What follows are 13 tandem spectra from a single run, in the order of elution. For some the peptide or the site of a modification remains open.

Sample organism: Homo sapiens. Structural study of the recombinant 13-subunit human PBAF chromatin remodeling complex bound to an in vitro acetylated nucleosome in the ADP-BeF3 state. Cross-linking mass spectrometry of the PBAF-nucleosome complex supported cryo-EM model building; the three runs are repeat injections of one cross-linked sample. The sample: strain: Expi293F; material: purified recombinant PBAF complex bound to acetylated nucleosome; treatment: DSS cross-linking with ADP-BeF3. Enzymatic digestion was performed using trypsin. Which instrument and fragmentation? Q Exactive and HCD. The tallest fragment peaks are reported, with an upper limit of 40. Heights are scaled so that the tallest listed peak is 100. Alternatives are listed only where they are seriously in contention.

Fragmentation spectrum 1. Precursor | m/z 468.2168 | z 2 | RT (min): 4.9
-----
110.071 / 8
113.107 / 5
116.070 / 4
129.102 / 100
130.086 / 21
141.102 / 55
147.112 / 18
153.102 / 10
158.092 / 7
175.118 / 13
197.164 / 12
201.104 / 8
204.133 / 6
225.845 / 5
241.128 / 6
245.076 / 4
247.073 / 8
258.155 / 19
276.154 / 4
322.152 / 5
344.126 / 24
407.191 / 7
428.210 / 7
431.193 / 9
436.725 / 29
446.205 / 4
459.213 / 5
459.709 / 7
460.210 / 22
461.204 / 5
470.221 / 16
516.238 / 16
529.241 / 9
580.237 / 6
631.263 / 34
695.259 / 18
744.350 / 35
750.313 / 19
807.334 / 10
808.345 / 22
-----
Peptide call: (+57.02)-KPMDMEK
Probability correct: 25%
Alternative assignments: K(+57.02)PMDMEK (10%)
Neutral mass: 934.419 Da
Fragment annotation under the best match:
- y1, 147.112
- y2, 276.154
- y3, 407.191
- y6, 750.313
- b4, 529.241
- y1-H2O, 129.102
- y1-NH3, 130.086
- precursor-H2O^2, 459.213
- precursor-NH3^2, 459.709

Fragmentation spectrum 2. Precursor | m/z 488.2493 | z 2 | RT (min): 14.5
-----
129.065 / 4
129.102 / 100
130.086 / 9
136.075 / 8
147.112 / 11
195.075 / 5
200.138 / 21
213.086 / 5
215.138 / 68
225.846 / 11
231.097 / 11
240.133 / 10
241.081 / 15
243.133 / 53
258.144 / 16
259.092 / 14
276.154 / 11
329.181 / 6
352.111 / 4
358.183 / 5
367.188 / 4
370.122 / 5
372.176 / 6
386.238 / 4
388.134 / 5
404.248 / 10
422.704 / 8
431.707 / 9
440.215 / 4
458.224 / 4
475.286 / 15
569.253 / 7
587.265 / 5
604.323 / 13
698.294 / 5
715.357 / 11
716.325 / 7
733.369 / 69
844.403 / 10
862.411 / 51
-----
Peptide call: IEEEAKEK
Probability correct: 99%
Species: Homo sapiens
Neutral mass: 974.484 Da
Fragment annotation:
- y1, 147.112
- y2, 276.154
- y3, 404.248
- y4, 475.286
- y5, 604.323
- y6, 733.369
- y6^2, 367.188
- y7, 862.411
- y7^2, 431.707
- b2, 243.133
- b3, 372.176
- y1-H2O, 129.102
- y1-NH3, 130.086
- y2-H2O, 258.144
- y3-H2O, 386.238
- y6-H2O, 715.357
- y6-H2O^2, 358.183
- y7-H2O, 844.403
- y7-H2O^2, 422.704
- a2, 215.138
- internal AK, 200.138
- internal EE-CO, 231.097
- internal EE-H2O, 241.081
- internal EE, 259.092
- internal EAK, 329.181
- internal EEE-H2O, 370.122
- internal EEE, 388.134
- internal EEAK, 458.224

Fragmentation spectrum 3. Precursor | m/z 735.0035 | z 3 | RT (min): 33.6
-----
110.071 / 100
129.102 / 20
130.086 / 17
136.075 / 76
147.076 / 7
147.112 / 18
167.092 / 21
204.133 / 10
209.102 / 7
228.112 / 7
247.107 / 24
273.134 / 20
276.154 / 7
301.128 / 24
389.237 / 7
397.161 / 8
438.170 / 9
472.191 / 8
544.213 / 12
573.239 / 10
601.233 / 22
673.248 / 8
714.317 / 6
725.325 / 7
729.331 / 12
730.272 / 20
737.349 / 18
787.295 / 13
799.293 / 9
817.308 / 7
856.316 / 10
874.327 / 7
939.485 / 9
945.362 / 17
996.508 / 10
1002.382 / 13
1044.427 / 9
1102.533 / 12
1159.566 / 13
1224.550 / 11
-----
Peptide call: HYNEEGSQVYNDAH(+57.02)ILEK
Probability correct: 55%
Alternative assignments: HYNEEGSQVYND(+57.02)AHILEK (10%)
Neutral mass: 2201.989 Da
Fragment annotation under the best match:
- y1, 147.112
- y2, 276.154
- y3, 389.237
- y8, 996.508
- y9, 1159.566
- b2, 301.128
- b4, 544.213
- b5, 673.248
- b6, 730.272
- b7, 817.308
- b8, 945.362
- b9, 1044.427
- y1-H2O, 129.102
- y1-NH3, 130.086
- b3-H2O, 397.161
- b7-H2O, 799.293
- a2, 273.134
- precursor-NH3^3, 729.331
- immonium H, 110.071
- immonium Y, 136.075

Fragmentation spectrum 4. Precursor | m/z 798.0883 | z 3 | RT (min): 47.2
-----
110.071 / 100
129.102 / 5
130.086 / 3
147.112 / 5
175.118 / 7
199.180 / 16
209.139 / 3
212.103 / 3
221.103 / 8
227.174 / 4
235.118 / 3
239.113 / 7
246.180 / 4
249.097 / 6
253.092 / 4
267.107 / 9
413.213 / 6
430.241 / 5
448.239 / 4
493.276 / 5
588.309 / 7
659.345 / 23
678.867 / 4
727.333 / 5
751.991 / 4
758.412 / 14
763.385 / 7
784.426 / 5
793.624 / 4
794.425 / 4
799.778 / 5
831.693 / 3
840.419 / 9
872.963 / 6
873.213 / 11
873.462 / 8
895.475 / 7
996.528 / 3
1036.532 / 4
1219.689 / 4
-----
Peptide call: SGATHTTAIPVHDGYVLQQGIVK
Probability correct: 90%
Neutral mass: 2391.243 Da
Fragment annotation:
- y1, 147.112
- y2, 246.180
- y12^2, 678.867
- b8, 727.333
- b9, 840.419
- b11, 1036.532
- y1-H2O, 129.102
- y1-NH3, 130.086
- internal TH-H2O, 221.103
- internal TH, 239.113
- internal HD, 253.092
- immonium H, 110.071

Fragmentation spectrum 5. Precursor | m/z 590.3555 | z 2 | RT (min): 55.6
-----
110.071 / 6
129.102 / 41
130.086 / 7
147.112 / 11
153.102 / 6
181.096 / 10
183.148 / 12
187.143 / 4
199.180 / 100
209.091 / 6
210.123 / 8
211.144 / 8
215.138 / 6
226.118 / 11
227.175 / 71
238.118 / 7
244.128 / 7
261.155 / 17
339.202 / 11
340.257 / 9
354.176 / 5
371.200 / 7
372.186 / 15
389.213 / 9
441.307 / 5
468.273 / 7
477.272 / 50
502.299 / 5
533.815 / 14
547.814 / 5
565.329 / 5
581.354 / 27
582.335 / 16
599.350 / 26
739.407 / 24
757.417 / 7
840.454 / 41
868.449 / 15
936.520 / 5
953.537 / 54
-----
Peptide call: ILLTGT(-18.01)PLQNK
Probability correct: 40%
Alternative assignments: LLLTGT(-18.01)PLQNK (40%); ILLT(-18.01)GTPLQNK (10%)
Neutral mass: 1178.696 Da
Fragment annotation under the best match:
- y1, 147.112
- y2, 261.155
- y3, 389.213
- y4, 502.299
- y5, 599.350
- y7, 739.407
- y8, 840.454
- y9, 953.537
- y9^2, 477.272
- y10^2, 533.815
- b2, 227.175
- b3, 340.257
- b4, 441.307
- y1-H2O, 129.102
- y1-NH3, 130.086
- y2-NH3, 244.128
- y3-H2O, 371.200
- y3-NH3, 372.186
- y9-NH3, 936.520
- a2, 199.180
- internal T(-18.01)P-CO, 153.102
- internal T(-18.01)P, 181.096
- internal PL-CO, 183.148
- internal LT-CO, 187.143
- internal PL, 211.144
- internal LT, 215.138
- internal GT(-18.01)P, 238.118
- internal PLQ, 339.202

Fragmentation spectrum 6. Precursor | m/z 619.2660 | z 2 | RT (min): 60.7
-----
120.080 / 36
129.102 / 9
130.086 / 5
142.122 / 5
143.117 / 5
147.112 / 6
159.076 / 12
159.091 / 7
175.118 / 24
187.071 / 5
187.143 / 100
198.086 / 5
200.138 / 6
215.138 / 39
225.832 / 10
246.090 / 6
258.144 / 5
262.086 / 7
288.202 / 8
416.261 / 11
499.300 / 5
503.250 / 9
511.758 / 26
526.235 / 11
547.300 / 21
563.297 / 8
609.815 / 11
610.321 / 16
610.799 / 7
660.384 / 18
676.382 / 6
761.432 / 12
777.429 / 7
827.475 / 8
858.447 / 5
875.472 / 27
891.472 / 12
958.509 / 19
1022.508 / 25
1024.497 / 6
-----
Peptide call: DAFT(-18.01)WNMNEK
Probability correct: 15%
Alternative assignments: DAFTWNMNE(-18.01)K (10%)
Neutral mass: 1236.517 Da
Fragment annotation under the best match:
- y1, 147.112
- y8^2, 526.235
- b2, 187.071
- y1-H2O, 129.102
- y1-NH3, 130.086
- y2-H2O, 258.144
- a2, 159.076
- immonium F, 120.080
- immonium W, 159.091

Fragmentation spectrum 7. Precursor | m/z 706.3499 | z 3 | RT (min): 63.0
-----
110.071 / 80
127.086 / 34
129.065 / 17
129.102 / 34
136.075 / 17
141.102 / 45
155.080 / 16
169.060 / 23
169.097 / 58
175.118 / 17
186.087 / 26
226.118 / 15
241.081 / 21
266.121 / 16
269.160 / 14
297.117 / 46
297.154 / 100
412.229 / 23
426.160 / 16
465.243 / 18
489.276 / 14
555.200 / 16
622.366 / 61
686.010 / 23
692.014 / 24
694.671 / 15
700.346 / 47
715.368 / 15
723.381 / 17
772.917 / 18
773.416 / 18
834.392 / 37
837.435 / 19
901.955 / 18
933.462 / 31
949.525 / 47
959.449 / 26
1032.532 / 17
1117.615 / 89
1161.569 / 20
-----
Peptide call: EGQEEVLK(+43.01)EVVESEGERK
Probability correct: 90%
Species: Homo sapiens
Neutral mass: 2116.028 Da
Fragment annotation:
- y4, 489.276
- y7, 834.392
- y8, 933.462
- y9, 1032.532
- y10, 1161.569
- y12^2, 723.381
- y13^2, 772.917
- y14^2, 837.435
- y15^2, 901.955
- y1-H2O, 129.102
- b2-H2O, 169.060
- b3-H2O, 297.117
- b4-H2O, 426.160
- b5-H2O, 555.200
- precursor-H2O^3, 700.346
- y13^2 iso1, 773.416

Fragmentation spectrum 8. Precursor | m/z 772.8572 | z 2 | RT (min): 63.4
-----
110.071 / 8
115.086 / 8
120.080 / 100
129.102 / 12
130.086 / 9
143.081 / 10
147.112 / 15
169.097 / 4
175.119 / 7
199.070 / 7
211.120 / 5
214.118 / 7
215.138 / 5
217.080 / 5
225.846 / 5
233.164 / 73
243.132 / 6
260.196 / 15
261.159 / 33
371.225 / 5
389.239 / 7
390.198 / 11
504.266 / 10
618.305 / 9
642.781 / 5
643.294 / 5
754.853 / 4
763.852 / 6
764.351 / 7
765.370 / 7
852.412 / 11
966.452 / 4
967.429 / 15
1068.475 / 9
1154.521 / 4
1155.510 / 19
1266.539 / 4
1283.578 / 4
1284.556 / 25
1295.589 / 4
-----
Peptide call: FLESTDSFNN(+0.98)ELK
Probability correct: 95%
Species: Homo sapiens
Neutral mass: 1543.700 Da
Fragment annotation:
- y1, 147.112
- y2, 260.196
- y3, 389.239
- y4, 504.266
- y5, 618.305
- y6, 765.370
- y7, 852.412
- y8, 967.429
- y9, 1068.475
- y10, 1155.510
- y11, 1284.556
- y11^2, 642.781
- b2, 261.159
- b3, 390.198
- y1-H2O, 129.102
- y1-NH3, 130.086
- y3-H2O, 371.225
- y11-H2O, 1266.539
- a2, 233.164
- precursor-H2O^2, 763.852
- precursor-NH3^2, 764.351
- internal ES-H2O, 199.070
- internal LE-CO, 215.138
- internal ES, 217.080
- internal LE, 243.132
- immonium F, 120.080

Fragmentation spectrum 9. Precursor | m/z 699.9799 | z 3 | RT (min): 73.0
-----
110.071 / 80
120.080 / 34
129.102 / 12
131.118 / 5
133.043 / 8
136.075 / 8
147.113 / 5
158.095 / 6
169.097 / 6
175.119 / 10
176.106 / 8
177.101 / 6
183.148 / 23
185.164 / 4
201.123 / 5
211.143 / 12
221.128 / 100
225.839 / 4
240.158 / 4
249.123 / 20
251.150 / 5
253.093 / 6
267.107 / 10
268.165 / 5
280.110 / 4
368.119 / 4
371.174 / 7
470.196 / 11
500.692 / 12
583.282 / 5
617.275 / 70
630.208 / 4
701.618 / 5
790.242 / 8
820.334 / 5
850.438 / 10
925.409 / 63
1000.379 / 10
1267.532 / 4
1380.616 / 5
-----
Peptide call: TFPLC(+57.02)FDDHDPAVIHENA
Probability correct: 90%
Species: Homo sapiens
Neutral mass: 2096.918 Da
Fragment annotation:
- y4, 470.196
- y5, 583.282
- y8, 850.438
- y14^2, 820.334
- y16^2, 925.409
- y16^3, 617.275
- b2, 249.123
- a2, 221.128
- internal PA, 169.097
- internal PL-CO, 183.148
- internal PL, 211.143
- internal IH, 251.150
- internal DH, 253.093
- internal HE, 267.107
- internal PAV, 268.165
- internal DDH, 368.119
- internal PLC(+57.02), 371.174
- immonium H, 110.071
- immonium F, 120.080
- immonium C(cam), 133.043

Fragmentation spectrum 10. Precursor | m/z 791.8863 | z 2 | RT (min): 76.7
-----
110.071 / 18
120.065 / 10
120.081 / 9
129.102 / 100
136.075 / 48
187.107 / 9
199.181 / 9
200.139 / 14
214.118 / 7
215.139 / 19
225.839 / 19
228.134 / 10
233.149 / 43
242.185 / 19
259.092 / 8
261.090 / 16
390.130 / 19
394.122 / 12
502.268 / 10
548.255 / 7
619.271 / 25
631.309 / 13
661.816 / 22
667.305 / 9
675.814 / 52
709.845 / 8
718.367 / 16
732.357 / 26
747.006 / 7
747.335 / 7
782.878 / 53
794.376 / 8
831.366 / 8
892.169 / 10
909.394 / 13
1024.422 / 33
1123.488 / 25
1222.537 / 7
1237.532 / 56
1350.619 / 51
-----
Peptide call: LKMEEYDDVNLLT
Probability correct: 99%
Species: Homo sapiens
Neutral mass: 1581.758 Da
Fragment annotation:
- y1, 120.065
- y2, 233.149
- b2, 242.185
- b4, 502.268
- b5, 631.309
- b6, 794.376
- b7, 909.394
- b8, 1024.422
- b9, 1123.488
- b10, 1237.532
- b10^2, 619.271
- b11, 1350.619
- b11^2, 675.814
- b12^2, 732.357
- y2-H2O, 215.139
- b11-NH3^2, 667.305
- precursor-H2O^2, 782.878
- internal NL-CO, 200.139
- internal VN, 214.118
- internal NL, 228.134
- internal EE, 259.092
- internal ME, 261.090
- internal MEE, 390.130
- internal YDD, 394.122
- immonium Y, 136.075

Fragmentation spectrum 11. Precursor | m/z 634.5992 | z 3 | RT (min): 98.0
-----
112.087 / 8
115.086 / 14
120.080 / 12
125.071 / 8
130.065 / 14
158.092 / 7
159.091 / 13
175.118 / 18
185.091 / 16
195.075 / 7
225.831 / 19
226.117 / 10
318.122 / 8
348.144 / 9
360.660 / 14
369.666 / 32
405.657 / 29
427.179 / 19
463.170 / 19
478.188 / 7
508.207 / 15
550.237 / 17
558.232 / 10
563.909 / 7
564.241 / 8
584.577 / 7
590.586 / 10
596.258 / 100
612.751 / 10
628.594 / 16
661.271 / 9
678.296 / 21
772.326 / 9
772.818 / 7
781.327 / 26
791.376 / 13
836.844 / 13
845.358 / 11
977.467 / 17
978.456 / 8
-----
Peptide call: DPQGFINDWLQSQC(+57.02)R, carrying a calcium ion in place of two protons (+37.947 Da) at an undetermined site
Probability correct: 90%
Species: Homo sapiens
Neutral mass: 1900.776 Da
Fragment annotation:
- y1, 175.118
- y4, 550.237
- y5, 678.296
- y6, 791.376
- y7, 977.467
- y12^2, 781.327
- y13^2, 845.358
- y13^3, 563.909
- y14^3, 596.258
- y1-NH3, 158.092
- y2-NH3, 318.122
- y5-NH3, 661.271
- y12-H2O^2, 772.326
- y12-NH3^2, 772.818
- y13-NH3^2, 836.844
- b2-H2O, 195.075
- a2, 185.091
- precursor-H2O^3, 628.594
- immonium R-NH3, 112.087
- immonium F, 120.080
- immonium W, 159.091
- y13^3 iso1, 564.241

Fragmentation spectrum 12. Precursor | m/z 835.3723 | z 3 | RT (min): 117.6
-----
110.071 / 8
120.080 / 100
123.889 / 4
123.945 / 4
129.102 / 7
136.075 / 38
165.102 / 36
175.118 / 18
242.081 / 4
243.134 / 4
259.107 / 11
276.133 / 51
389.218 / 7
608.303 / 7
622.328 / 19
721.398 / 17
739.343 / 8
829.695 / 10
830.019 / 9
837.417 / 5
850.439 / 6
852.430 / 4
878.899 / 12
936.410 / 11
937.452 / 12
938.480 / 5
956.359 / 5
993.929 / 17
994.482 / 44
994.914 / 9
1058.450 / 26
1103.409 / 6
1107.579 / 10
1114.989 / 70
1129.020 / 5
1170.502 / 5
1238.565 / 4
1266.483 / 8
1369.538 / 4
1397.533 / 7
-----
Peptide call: FQLEDDGEFYMIGSEVGNYLR, carrying a sodium ion in place of a proton (+21.982 Da) at an undetermined site
Probability correct: 90%
Species: Homo sapiens
Neutral mass: 2503.095 Da
Fragment annotation:
- y1, 175.118
- y5, 622.328
- y6, 721.398
- y7, 850.439
- y9, 994.482
- y10, 1107.579
- y15^2, 878.899
- y16^2, 936.410
- y17^2, 993.929
- y18^2, 1058.450
- y19^2, 1114.989
- b2, 276.133
- b3, 389.218
- b8, 956.359
- b9, 1103.409
- b10, 1266.483
- b11, 1397.533
- y20-NH3^2, 1170.502
- b2-NH3, 259.107
- a11, 1369.538
- precursor-NH3^3, 829.695
- internal LE, 243.134
- immonium F, 120.080
- immonium Y, 136.075

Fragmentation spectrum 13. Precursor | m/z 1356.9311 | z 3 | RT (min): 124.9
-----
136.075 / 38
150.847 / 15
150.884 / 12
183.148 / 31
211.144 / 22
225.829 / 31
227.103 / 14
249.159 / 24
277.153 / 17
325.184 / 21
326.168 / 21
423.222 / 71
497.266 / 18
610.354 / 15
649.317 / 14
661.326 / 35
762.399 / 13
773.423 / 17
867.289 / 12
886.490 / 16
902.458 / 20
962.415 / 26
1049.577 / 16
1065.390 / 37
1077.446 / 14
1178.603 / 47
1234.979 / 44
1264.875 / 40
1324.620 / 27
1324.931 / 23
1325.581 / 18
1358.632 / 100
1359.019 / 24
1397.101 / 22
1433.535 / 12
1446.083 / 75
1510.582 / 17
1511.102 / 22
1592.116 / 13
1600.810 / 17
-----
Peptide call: YLPLNTALYEPPLDPELPALDSDGDS(+79.97)DDGEDGRGDEK
Probability correct: 80%
Alternative assignments: YLPLNTALYEPPLDPELPALDS(+79.97)DGDSDDGEDGRGDEK (5%)
Species: Homo sapiens
Neutral mass: 4067.771 Da
Fragment annotation under the best match:
- y6, 661.326
- y9, 962.415
- y10, 1077.446
- y16^2, 867.289
- y20^2, 1065.390
- y23^2, 1234.979
- y27^2, 1446.083
- y28^2, 1510.582
- y29^2, 1592.116
- y35^3, 1264.875
- b2, 277.153
- b7, 773.423
- b8, 886.490
- b9, 1049.577
- b10, 1178.603
- b14, 1600.810
- y14-H3PO4, 1433.535
- y27-H3PO4^2, 1397.101
- a2, 249.159
- internal LP-CO, 183.148
- internal LP, 211.144
- internal EP, 227.103
- internal PLN, 325.184
- internal PLD, 326.168
- internal PPLD, 423.222
- internal PLNTA, 497.266
- internal PLNTAL, 610.354
- internal PPLDPE, 649.317
- immonium Y, 136.075